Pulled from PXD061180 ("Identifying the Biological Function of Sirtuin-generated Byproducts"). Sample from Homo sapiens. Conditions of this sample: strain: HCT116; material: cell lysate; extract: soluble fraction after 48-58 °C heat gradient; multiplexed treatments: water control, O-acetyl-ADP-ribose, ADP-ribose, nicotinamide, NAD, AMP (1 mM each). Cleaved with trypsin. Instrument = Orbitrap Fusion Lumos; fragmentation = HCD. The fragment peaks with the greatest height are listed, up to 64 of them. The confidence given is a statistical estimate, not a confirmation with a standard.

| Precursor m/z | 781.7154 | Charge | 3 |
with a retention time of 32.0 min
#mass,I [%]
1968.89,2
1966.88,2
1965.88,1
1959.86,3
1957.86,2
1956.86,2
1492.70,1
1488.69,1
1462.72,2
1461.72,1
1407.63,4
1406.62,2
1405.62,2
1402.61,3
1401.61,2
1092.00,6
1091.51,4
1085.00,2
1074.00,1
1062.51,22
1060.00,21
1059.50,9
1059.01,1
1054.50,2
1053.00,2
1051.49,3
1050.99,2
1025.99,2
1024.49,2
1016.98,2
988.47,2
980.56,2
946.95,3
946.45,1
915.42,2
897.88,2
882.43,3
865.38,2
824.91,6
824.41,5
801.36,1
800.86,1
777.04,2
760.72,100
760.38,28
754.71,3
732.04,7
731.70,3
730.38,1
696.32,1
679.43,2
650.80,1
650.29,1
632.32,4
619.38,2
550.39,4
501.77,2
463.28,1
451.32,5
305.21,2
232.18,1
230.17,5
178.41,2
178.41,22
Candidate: [+304.2071]-M[+15.9949]EDSVGC[+57.0215]LETAEEVK[+304.2071], carrying a sodium ion in place of a proton (+21.982 Da) at an undetermined site (about even, 40%); else another sequence or form (about even, 60%)
Measured neutral mass: 2342.124 Da
Matched peaks:
451.32 → y1
550.39 → y2
679.43 → y3
980.56 → y6
1461.72 → y10
824.41 → y12²⁺
946.45 → y14²⁺
696.32 → b3
882.43 → b5
632.32 → b3-CH4SO
760.38 → precursor-CH4SO³⁺
305.21 → whole tag
824.91 → y12²⁺ M+1
1462.72 → y10 M+1